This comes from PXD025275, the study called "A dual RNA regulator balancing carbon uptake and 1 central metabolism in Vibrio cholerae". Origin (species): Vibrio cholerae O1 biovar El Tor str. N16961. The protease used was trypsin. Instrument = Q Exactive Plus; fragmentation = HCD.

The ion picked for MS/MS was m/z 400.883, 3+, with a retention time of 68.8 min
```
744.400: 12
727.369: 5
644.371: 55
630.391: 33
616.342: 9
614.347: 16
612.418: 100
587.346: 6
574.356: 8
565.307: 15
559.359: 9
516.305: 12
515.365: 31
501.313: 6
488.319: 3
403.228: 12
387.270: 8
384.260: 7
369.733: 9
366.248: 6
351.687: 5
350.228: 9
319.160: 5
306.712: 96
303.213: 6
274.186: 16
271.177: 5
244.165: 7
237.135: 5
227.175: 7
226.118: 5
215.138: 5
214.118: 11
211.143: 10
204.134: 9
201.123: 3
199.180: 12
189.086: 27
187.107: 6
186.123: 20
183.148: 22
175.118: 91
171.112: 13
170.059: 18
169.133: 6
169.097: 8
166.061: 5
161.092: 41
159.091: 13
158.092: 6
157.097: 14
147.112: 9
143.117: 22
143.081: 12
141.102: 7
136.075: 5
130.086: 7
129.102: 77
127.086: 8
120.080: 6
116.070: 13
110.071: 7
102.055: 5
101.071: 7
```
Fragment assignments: y(1) (175.118) | a(2) (186.123) | y(2) (274.186) | y(6) (744.400) | b(2) (214.118) | y(5) (616.342) | y(3) (387.270) | imm Q (101.071) | y(4) (501.313) | y(1)-NH3 (158.092) | y(6)-NH3 (727.369)
Best candidate: NVDKQDNLVR
Probability: 0.99
Other candidates: none found
Formula: C49H85N17O18; Matched intensity: 18%; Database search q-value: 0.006; Source protein: Arginine repressor (argR, Q9KUT4); Protein positions: 3-12; Taxon: Vibrio cholerae